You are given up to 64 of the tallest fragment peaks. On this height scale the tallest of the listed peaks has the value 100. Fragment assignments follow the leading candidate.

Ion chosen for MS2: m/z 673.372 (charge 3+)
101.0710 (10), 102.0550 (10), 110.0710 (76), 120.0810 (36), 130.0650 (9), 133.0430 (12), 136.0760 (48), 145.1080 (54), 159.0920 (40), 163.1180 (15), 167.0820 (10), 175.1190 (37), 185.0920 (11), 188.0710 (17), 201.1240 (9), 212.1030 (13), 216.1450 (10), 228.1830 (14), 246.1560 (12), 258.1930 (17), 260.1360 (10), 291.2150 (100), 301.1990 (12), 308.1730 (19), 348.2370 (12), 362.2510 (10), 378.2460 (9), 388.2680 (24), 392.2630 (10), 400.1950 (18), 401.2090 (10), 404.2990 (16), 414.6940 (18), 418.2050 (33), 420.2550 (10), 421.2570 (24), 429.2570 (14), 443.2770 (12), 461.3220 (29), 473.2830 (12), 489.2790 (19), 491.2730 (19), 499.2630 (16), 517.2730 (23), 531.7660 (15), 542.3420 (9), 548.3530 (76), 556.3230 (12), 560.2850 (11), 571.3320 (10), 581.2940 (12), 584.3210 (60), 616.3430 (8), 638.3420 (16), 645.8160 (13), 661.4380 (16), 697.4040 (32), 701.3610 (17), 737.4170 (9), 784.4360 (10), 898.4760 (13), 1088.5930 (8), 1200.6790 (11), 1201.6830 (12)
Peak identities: 291.2150 = y1, 548.3530 = y4, 584.3210 = b3, 145.1080 = tag ion, 136.0760 = Y immonium, 697.4040 = b4, 461.3220 = y3, 421.2570 = b2, 308.1730 = b1, 404.2990 = y2, 661.4380 = y5, 898.4760 = b7, 556.3230 = a3, 101.0710 = Q immonium, 784.4360 = b5, 102.0550 = E immonium
Match: [+144.1021]-YIYISGGTTEQISGLK[+144.1021] - 99%
Stretches of unproven order: T8-Q11

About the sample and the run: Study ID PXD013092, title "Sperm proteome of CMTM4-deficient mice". Sampled organism(s): Mus musculus. Recorded for this sample: material: sperm; itraq mix: Cmtm4 knockout and wild type. Digested with trypsin. Spectra from Q Exactive.